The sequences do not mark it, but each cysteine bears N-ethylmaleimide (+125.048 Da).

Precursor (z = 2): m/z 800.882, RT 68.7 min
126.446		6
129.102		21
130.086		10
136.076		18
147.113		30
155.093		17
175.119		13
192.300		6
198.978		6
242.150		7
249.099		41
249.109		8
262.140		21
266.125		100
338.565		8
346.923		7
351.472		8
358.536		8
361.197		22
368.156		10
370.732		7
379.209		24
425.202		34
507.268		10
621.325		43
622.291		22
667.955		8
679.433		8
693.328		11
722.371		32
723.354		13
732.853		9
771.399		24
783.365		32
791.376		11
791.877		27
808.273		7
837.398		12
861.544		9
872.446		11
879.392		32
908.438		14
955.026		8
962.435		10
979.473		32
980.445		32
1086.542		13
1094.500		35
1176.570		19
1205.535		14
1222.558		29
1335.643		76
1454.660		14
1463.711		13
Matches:
  HQLQDAADTPVYDK: 0.99
Formula: C69H105N19O25 | Matched intensity: 77% | Cleavages seen: 12 of 13 | Source protein: THO complex subunit 2 (tho2, E2QCS8) | Measured neutral mass: 1599.749 Da
Explained peaks:
- 129.102: y1-H2O
- 130.086: y1-NH3
- 136.076: Imm-Y
- 147.113: y1
- 242.150: int QL
- 249.099: b2-NH3
- 262.140: y2
- 266.125: b2
- 361.197: b3-H2O
- 379.209: b3
- 425.202: y3
- 507.268: b4
- 621.325: y5
- 622.291: b5
- 693.328: b6
- 722.371: y6
- 723.354: y13-H2O^2
- 791.877: prec-H2O^2
- 837.398: y7
- 879.392: b8
- 908.438: y8
- 962.435: b9-H2O
- 979.473: y9
- 980.445: b9
- 1094.500: y10
- 1176.570: b11
- 1205.535: y11-NH3
- 1222.558: y11
- 1335.643: y12
- 1454.660: b13
- 1463.711: y13

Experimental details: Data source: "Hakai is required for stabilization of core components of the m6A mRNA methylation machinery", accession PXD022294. Species of origin: Drosophila melanogaster. The study asks how the E3 ubiquitin ligase Hakai contributes to the m6A mRNA methyltransferase complex in Drosophila S2R+ cells. Proteome analyses compared Hakai-depleted cells with lacZ dsRNA control cells using SILAC forward and reverse label swaps, and label-free proteomes were acquired for control knockdowns. Conditions of this sample: strain: S2R+; material: cells; genotype: control knockdown (lacZ dsRNA). The digesting enzyme was trypsin. Fragmentation: HCD; instrument: Q Exactive Plus.